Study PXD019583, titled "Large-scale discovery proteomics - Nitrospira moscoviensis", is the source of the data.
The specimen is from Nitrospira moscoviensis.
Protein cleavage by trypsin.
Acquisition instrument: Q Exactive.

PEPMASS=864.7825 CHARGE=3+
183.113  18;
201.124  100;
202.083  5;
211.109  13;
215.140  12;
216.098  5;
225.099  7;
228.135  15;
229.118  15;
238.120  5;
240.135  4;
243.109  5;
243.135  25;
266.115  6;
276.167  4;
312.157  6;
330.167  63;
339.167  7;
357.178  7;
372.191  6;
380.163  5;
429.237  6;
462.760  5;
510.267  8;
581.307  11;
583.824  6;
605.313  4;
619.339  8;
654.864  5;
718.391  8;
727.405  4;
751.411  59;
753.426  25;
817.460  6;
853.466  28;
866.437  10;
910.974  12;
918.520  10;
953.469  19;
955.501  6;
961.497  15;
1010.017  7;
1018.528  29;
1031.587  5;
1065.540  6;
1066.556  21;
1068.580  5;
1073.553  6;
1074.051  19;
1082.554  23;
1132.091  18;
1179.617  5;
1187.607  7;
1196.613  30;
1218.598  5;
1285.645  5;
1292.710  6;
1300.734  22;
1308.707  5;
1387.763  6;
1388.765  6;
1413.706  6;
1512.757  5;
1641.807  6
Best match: TVEVQNTDAEGRLILSDGLAYATR, secure, 99%
Mods: none
Chemical formula: C110H182N32O40
Calculated monoisotopic mass: 2591.3191 Da
Share of listed intensity explained: 74%
Bonds covered: 17 of 23
Source protein: Probable cytosol aminopeptidase (pepA, A0A0K2G6Y2)
Residues: 345-368
Observed mass: 2591.326 Da
Stretches of unproven order: T1-V2, A9-E10, G11-R12, G18-L19, Y21-A22, T23-R24
Fragment annotation: 276.167: y2, 510.267: y4, 581.307: y5, 751.411: y7, 866.437: y8, 953.469: y9, 1066.556: y10, 1292.710: y12, 753.426: y14 2+, 853.466: y16 2+, 910.974: y17 2+, 961.497: y18 2+, 1018.528: y19 2+, 1082.554: y20 2+, 1132.091: y21 2+, 1196.613: y22 2+, 201.124: b2, 330.167: b3, 429.237: b4, 1413.706: b13, 1010.017: y19-NH3 2+, 1073.553: y20-H2O 2+, 1074.051: y20-NH3 2+, 1187.607: y22-H2O 2+, 183.113: b2-H2O, 312.157: b3-H2O, 211.109: VE-H2O internal, 216.098: NT internal, 228.135: VQ internal, 229.118: VE internal, 243.109: QN internal, 339.167: EVQ-H2O internal, 357.178: EVQ internal